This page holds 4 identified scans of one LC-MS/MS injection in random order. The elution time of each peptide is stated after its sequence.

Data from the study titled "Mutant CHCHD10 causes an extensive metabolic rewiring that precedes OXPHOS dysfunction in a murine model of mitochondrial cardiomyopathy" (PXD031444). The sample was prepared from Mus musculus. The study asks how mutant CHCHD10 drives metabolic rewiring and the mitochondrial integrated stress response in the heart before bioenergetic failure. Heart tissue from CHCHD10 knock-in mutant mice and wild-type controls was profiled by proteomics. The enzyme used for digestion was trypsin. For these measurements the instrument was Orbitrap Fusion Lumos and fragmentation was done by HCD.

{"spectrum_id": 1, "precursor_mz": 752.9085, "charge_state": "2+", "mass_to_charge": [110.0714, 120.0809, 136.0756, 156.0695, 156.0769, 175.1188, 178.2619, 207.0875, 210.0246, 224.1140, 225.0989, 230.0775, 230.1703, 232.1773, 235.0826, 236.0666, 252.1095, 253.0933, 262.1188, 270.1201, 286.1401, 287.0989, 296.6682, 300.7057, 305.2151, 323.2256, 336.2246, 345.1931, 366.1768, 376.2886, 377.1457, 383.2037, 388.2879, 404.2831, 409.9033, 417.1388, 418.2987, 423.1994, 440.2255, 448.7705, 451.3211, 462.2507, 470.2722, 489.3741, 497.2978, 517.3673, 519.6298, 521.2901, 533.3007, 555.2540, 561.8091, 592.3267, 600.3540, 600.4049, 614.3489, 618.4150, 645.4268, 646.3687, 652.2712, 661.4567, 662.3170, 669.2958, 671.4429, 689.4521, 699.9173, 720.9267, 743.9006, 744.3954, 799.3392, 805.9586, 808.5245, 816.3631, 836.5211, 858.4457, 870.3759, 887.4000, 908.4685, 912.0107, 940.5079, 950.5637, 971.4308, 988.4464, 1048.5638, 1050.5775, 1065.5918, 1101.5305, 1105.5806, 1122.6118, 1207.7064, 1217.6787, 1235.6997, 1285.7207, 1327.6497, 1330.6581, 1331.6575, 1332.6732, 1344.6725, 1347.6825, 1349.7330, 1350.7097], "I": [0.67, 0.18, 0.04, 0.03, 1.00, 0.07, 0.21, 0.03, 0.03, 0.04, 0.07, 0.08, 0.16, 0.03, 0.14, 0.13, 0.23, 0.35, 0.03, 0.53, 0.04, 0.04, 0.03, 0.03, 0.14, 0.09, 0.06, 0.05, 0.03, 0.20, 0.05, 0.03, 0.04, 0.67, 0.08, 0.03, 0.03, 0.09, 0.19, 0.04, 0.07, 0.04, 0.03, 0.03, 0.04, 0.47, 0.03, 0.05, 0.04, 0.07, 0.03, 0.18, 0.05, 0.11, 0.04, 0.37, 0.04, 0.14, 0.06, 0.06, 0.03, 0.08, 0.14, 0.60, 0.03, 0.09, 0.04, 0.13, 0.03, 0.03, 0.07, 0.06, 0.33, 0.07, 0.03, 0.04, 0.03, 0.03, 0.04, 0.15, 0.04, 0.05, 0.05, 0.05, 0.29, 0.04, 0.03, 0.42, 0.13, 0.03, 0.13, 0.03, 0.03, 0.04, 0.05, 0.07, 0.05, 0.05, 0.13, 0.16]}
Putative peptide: [TMTpro]-VITAFNDGLNH - 99%
Assignments: 110.0714 [immonium H]; 120.0809 [immonium F]; 156.0769 [y1+]; 230.0775 [internal ND]; 252.1095 [y2-H2O+]; 253.0933 [y2-NH3+]; 262.1188 [internal FN]; 270.1201 [y2+]; 286.1401 [internal DGL]; 287.0989 [internal NDG]; 305.2151 [whole tag]; 366.1768 [y3-NH3+]; 376.2886 [a1+]; 377.1457 [internal FND]; 383.2037 [y3+]; 404.2831 [b1+]; 423.1994 [y4-NH3+]; 440.2255 [y4+]; 489.3741 [a2+]; 517.3673 [b2+]; 555.2540 [y5+]; 600.4049 [b3-H2O+]; 618.4150 [b3+]; 652.2712 [y6-NH3+]; 661.4567 [a4+]; 669.2958 [y6+]; 671.4429 [b4-H2O+]; 689.4521 [b4+]; 743.9006 [prec-H2O++]; 744.3954 [prec-NH3++]; 799.3392 [y7-NH3+]; 808.5245 [a5+]; 816.3631 [y7+]; 836.5211 [b5+]; 870.3759 [y8-NH3+]; 887.4000 [y8+]; 950.5637 [b6+]; 971.4308 [y9-NH3+]; 988.4464 [y9+]; 1048.5638 [b7-NH3+]; 1065.5918 [b7+]; 1101.5305 [y10+]; 1105.5806 [b8-NH3+]; 1122.6118 [b8+]; 1207.7064 [a9+]; 1217.6787 [b9-H2O+]; 1235.6997 [b9+]; 1349.7330 [b10+]
RT (min): 62.9

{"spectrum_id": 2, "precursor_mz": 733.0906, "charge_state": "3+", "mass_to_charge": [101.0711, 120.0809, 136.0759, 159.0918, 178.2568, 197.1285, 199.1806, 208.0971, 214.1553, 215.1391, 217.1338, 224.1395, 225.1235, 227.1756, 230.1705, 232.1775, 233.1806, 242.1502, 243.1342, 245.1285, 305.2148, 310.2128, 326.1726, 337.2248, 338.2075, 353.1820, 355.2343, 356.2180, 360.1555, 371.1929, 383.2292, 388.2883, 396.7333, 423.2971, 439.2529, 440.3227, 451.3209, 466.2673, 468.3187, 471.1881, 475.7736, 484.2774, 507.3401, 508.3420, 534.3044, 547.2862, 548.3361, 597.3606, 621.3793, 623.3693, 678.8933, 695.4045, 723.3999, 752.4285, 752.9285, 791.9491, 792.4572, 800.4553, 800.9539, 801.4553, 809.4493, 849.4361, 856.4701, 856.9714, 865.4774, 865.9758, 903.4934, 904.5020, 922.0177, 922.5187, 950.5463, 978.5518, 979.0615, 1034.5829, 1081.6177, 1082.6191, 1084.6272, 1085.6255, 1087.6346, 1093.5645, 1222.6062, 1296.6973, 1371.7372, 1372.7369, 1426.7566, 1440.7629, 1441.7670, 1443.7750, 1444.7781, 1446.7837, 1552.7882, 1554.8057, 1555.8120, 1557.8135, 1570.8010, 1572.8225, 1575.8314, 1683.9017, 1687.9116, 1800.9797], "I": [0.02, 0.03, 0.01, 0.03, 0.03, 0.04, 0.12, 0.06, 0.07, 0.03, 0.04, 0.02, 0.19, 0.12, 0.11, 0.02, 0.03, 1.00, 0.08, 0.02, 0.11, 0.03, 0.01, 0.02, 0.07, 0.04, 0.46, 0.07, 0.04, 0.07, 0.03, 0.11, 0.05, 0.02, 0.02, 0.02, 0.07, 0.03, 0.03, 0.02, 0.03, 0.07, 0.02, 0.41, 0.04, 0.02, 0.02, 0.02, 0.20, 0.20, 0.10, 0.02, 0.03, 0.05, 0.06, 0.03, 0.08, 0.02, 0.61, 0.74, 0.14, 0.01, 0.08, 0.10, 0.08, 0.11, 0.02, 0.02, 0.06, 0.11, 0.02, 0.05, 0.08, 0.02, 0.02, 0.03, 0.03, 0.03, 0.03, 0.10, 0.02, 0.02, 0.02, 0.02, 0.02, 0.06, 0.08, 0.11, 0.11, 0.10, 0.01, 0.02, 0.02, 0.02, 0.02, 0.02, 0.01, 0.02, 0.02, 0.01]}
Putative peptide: LQLLEPFDK[TMTpro]WDGK[TMTpro] - 99%
Assignments: 101.0711 [immonium Q]; 120.0809 [immonium F]; 159.0918 [immonium W]; 199.1806 [internal LL-CO]; 214.1553 [a2+]; 215.1391 [internal LE-CO]; 217.1338 [internal PF-CO]; 224.1395 [b2-H2O+]; 225.1235 [b2-NH3+]; 227.1756 [internal LL]; 242.1502 [b2+]; 243.1342 [internal LE]; 245.1285 [internal PF]; 305.2148 [whole tag]; 337.2248 [b3-H2O+]; 338.2075 [b3-NH3+]; 355.2343 [b3+]; 356.2180 [internal LLE]; 360.1555 [internal PFD]; 440.3227 [a4+]; 451.3209 [y1+]; 468.3187 [b4+]; 484.2774 [internal QLLE]; 508.3420 [y2+]; 548.3361 [internal DK[TMTpro]]; 597.3606 [b5+]; 621.3793 [y5++]; 623.3693 [y3+]; 678.8933 [y6++]; 695.4045 [internal FDK[TMTpro]]; 752.4285 [y7++]; 752.9285 [y7++ iso1]; 791.9491 [y8-H2O++]; 792.4572 [internal PFDK[TMTpro]]; 800.9539 [y8++]; 801.4553 [y8++ iso1]; 809.4493 [y4+]; 856.4701 [y9-H2O++]; 856.9714 [y9-H2O++ iso1]; 865.4774 [y9++]; 865.9758 [y9++ iso1]; 922.0177 [y10++]; 922.5187 [y10++ iso1]; 978.5518 [y11++]; 979.0615 [y11++ iso1]; 1093.5645 [internal PFDK[TMTpro]WD]
RT (min): 83.5

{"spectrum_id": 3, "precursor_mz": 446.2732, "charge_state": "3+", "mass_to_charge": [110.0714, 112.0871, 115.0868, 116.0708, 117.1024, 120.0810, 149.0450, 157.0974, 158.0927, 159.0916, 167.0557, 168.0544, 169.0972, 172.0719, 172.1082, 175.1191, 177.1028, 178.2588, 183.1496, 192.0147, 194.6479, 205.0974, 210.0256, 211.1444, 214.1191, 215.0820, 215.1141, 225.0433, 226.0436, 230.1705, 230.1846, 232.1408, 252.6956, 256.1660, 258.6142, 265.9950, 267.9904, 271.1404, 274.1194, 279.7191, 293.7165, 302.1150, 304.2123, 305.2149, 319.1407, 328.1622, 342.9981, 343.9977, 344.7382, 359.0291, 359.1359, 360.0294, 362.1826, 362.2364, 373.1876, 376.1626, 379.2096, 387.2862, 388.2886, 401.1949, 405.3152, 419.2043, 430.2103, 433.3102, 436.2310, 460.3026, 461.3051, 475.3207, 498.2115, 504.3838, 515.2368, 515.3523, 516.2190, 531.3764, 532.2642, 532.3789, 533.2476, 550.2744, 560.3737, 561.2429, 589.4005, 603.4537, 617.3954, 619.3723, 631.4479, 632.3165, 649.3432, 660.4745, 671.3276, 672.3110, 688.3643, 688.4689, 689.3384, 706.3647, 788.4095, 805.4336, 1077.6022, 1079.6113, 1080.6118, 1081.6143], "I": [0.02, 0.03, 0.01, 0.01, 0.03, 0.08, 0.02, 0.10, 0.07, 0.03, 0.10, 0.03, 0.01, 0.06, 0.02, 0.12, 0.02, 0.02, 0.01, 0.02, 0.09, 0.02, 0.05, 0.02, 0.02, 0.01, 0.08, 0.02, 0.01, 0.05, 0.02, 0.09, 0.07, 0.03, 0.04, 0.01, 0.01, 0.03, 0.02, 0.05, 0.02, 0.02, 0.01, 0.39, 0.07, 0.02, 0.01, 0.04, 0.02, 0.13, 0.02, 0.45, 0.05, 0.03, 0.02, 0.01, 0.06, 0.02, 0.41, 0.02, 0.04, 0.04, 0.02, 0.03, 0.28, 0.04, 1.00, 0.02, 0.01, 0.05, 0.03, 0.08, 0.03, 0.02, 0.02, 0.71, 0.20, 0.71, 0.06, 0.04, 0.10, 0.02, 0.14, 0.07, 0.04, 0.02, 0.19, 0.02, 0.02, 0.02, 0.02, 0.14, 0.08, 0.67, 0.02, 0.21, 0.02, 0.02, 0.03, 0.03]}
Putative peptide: VK[TMTpro]VGVNGFGR - 99%
Assignments: 112.0871 [immonium R-NH3]; 120.0810 [immonium F]; 157.0974 [internal VG]; 158.0927 [y1-NH3+]; 172.0719 [internal NG]; 175.1191 [y1+]; 177.1028 [internal GF-CO]; 205.0974 [internal GF]; 214.1191 [internal VN]; 215.1141 [y2-NH3+]; 232.1408 [y2+]; 256.1660 [internal VGV]; 271.1404 [internal GVN]; 305.2149 [whole tag]; 319.1407 [internal NGF]; 328.1622 [internal GVNG]; 344.7382 [b4++]; 362.1826 [y3-NH3+]; 376.1626 [internal NGFG]; 379.2096 [y3+]; 419.2043 [y4-NH3+]; 436.2310 [y4+]; 504.3838 [a2+]; 515.3523 [b2-NH3+]; 532.3789 [b2+]; 533.2476 [y5-NH3+]; 550.2744 [y5+]; 589.4005 [internal K[TMTpro]VG]; 603.4537 [a3+]; 619.3723 [y9++]; 631.4479 [b3+]; 632.3165 [y6-NH3+]; 649.3432 [y6+]; 660.4745 [a4+]; 688.4689 [b4+]; 689.3384 [y7-NH3+]; 706.3647 [y7+]; 788.4095 [y8-NH3+]; 805.4336 [y8+]
RT (min): 29.3

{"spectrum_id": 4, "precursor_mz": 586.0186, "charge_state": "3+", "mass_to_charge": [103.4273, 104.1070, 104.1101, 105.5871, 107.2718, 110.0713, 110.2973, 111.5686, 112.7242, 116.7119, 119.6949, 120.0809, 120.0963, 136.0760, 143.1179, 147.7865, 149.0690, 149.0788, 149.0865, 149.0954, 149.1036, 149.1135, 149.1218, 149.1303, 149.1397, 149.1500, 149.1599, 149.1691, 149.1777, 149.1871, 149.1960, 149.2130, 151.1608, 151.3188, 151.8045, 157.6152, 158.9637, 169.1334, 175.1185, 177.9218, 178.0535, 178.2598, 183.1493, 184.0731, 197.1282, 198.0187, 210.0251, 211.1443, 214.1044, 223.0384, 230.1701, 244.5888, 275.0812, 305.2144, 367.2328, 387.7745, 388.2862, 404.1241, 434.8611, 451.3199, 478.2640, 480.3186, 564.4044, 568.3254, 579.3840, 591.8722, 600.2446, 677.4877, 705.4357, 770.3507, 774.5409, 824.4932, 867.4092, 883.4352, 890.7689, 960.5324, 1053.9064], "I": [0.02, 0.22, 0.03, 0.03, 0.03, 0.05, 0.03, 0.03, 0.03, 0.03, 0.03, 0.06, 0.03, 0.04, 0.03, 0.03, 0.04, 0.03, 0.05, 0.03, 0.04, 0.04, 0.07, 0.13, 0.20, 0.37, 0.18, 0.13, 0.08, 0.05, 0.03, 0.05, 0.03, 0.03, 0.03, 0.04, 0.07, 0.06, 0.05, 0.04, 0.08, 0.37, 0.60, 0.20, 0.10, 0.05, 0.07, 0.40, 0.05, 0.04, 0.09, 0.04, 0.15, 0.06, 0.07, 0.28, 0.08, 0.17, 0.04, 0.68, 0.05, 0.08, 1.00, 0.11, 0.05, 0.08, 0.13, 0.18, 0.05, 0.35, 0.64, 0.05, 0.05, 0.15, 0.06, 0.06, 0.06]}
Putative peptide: NC[Carbamidomethyl]EPVIGLVPILK[TMTpro] - 99%
Assignments: 169.1334 [internal PV-CO]; 183.1493 [internal PI-CO]; 197.1282 [internal PV]; 211.1443 [internal PI]; 275.0812 [b2+]; 305.2144 [whole tag]; 367.2328 [internal PVIG]; 387.7745 [y4++]; 404.1241 [b3+]; 451.3199 [y1+]; 480.3186 [internal PVIGL]; 564.4044 [y2+]; 579.3840 [internal PVIGLV]; 600.2446 [b5+]; 677.4877 [y3+]; 770.3507 [b7+]; 774.5409 [y4+]; 883.4352 [b8+]
RT (min): 92.6